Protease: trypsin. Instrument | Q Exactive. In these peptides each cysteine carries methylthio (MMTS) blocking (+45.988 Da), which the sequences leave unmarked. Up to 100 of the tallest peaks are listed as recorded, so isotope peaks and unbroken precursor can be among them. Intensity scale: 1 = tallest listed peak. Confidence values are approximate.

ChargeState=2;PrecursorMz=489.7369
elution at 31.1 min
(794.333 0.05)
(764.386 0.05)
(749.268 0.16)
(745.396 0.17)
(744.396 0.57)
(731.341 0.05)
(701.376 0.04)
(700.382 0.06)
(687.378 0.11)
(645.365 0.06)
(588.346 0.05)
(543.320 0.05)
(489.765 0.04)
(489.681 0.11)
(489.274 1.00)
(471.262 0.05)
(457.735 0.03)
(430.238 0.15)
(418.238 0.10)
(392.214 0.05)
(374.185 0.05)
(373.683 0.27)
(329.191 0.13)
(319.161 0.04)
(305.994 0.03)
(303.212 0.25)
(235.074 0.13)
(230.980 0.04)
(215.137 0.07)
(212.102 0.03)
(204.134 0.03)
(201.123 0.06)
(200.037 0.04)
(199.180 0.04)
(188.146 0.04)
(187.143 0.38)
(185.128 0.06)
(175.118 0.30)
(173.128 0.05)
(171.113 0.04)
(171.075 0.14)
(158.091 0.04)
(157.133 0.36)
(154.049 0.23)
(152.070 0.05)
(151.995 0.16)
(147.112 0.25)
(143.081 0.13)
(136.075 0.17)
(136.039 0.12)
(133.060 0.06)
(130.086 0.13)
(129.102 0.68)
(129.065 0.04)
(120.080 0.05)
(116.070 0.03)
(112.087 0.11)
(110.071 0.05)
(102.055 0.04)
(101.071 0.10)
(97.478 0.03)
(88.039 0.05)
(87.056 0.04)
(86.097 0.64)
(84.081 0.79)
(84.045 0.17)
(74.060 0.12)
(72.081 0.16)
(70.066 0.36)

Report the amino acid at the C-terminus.
The residue is arginine (R).

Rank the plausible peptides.
SM[Oxidation]GGSITPGR [0.99]

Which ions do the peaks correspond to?
ion	m/z
imm. P	70.066
imm. T	74.060
imm. L/I	86.097
imm. R-NH3	112.087
y1-NH3	158.091
b2-CH4SO	171.075
y1	175.118
b2	235.074
y3	329.191
y4	430.238
parent-CH4SO^2	457.735
y5	543.320
y7	687.378
y8	744.396
y8+i	745.396